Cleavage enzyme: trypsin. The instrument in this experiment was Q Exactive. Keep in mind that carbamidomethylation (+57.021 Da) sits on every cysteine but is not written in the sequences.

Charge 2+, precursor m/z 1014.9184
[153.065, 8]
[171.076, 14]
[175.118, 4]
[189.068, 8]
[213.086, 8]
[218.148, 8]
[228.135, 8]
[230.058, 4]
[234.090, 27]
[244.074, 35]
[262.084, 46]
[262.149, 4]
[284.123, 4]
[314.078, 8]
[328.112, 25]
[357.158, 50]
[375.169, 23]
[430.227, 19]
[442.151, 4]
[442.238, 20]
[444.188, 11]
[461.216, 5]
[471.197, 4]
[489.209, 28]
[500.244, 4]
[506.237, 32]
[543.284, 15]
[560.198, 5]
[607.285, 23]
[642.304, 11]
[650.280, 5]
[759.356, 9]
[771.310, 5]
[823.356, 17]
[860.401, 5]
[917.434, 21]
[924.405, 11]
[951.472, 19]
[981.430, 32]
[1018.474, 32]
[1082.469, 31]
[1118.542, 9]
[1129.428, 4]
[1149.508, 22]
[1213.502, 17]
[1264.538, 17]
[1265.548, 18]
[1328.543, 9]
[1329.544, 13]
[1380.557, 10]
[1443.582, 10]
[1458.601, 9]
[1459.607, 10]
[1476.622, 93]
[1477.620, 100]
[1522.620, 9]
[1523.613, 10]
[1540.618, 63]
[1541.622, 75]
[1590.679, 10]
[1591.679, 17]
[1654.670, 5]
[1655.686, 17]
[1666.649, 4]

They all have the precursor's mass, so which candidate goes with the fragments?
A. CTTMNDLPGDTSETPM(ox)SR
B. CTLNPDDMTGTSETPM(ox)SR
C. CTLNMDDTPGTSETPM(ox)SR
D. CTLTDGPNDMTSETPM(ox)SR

It is B, CTLNPDDMTGTSETPM(ox)SR. Matched b and y ions stand at 8 for A, 17 for B, 13 for C and 10 for D.

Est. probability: 99%
Peak annotations: 1477.620 = y14-CH4SO isotope; 1476.622 = y14-CH4SO; 1541.622 = y14 isotope; 1540.618 = y14; 357.158 = b3-H2O; 262.084 = b2; 244.074 = b2-H2O; 506.237 = y4; 981.430 = y9; 1018.474 = y10-CH4SO; 1082.469 = y10; 489.209 = b4; 234.090 = a2; 328.112 = internal PDD; 375.169 = b3; 607.285 = y5; 1149.508 = y11-CH4SO; 917.434 = y9-CH4SO; 442.238 = y4-CH4SO; 1265.548 = y12-CH4SO isotope; 1264.538 = y12-CH4SO; 823.356 = y7; 1213.502 = y11; 543.284 = y5-CH4SO; 1329.544 = y12 isotope; 924.405 = y8; 1443.582 = y13; 1523.613 = b14; 759.356 = y7-CH4SO; 1328.543 = y12; 1522.620 = y14-H2O; 213.086 = internal PD; 228.135 = internal LN; 560.198 = internal PDDMT; 461.216 = a4; 1654.670 = y15; 262.149 = y2; 175.118 = y1; 471.197 = b4-H2O